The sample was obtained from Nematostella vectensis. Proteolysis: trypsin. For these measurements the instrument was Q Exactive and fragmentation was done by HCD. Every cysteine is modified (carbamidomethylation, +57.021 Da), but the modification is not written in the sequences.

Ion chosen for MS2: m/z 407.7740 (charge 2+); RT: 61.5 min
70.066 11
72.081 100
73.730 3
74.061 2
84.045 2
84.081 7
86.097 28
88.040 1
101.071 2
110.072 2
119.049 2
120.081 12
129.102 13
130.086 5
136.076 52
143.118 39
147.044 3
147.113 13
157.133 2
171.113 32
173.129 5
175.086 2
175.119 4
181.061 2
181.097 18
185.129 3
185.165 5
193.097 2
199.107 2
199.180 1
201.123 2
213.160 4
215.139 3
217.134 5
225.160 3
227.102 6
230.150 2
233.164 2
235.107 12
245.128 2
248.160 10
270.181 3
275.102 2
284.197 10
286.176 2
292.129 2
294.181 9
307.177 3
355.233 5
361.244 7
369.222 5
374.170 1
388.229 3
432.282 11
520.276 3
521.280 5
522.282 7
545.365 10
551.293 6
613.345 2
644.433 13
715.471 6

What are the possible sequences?
VAVIALTK
Confidence: very high, 99%

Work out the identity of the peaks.
72.081 imm. V
74.061 imm. T
84.081 imm. K-NH3
86.097 imm. L/I
129.102 y1-H2O
130.086 y1-NH3
143.118 a2
147.113 y1
157.133 IA-CO internal
171.113 b2
185.129 IA internal
185.165 VI-CO internal
213.160 VI internal
215.139 LT internal
230.150 y2-H2O
248.160 y2
270.181 b3
284.197 AVI internal
286.176 ALT internal
355.233 AVIA internal
361.244 y3
432.282 y4
545.365 y5
644.433 y6
715.471 y7

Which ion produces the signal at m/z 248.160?
Ion: y2. m/z: 248.160. Corresponds to the last 2 residues (TK), charge 1+.